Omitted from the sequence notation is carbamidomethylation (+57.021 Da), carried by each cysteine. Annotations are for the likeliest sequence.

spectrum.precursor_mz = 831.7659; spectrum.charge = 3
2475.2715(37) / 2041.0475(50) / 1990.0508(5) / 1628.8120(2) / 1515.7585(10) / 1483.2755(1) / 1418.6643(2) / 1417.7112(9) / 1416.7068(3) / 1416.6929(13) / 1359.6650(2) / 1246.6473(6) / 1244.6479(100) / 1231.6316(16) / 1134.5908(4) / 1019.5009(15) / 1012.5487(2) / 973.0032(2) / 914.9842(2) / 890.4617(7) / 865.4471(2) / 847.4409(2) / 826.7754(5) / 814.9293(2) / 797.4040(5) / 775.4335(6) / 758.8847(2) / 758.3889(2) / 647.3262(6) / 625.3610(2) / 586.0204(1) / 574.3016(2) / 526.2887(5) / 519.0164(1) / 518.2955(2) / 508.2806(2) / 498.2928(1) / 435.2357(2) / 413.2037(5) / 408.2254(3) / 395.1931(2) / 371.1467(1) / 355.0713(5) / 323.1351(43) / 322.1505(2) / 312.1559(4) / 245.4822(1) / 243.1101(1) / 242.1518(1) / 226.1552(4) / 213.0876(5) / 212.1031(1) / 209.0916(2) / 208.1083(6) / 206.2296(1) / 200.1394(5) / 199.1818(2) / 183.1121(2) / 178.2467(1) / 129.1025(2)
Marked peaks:
m/z 208.1083: b2-H2O
m/z 209.0916: b2-NH3
m/z 212.1031: int(PN)
m/z 213.0876: int(PD)
m/z 226.1552: int(PK)
m/z 312.1559: int(PDV)
m/z 322.1505: b3-H2O
m/z 323.1351: b3-NH3
m/z 413.2037: int(PDVT)
m/z 435.2357: b4-H2O
m/z 518.2955: y4
m/z 526.2887: int(PDVTL)
m/z 574.3016: y9++
m/z 647.3262: y5
m/z 758.3889: y13++
m/z 758.8847: y13++ iso1
m/z 775.4335: y6
m/z 814.9293: y14++
m/z 847.4409: b8-H2O
m/z 865.4471: b8
m/z 890.4617: y7
m/z 914.9842: y16++
m/z 1019.5009: y8
m/z 1134.5908: y20++
m/z 1231.6316: b12-H2O
m/z 1244.6479: y10
m/z 1359.6650: y11
m/z 1416.6929: y12
m/z 1515.7585: y13
m/z 2041.0475: y18
Likeliest peptide: QPNLPDVTLVGDPKEDKEEITR
Confidence: high, 99%
Precursor error: +0.0 ppm
Explained intensity: 74%
Cleavages seen: 14 of 21
Organism: Trichoplusia ni
Neutral mass: 2492.276 Da

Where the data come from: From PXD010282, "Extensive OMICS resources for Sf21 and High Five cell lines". The study covers Spodoptera frugiperda and Trichoplusia ni. Sample details: strain: High Five; material: cells; extract: tryptic peptides, high pH reversed-phase prefractionated; method: MaxQuant Andromeda peak list, HCD FTMS. The proteins underwent trypsin digestion. The peak lists were processed by MaxQuant, which moves fragments of known charge to their 1+ m/z.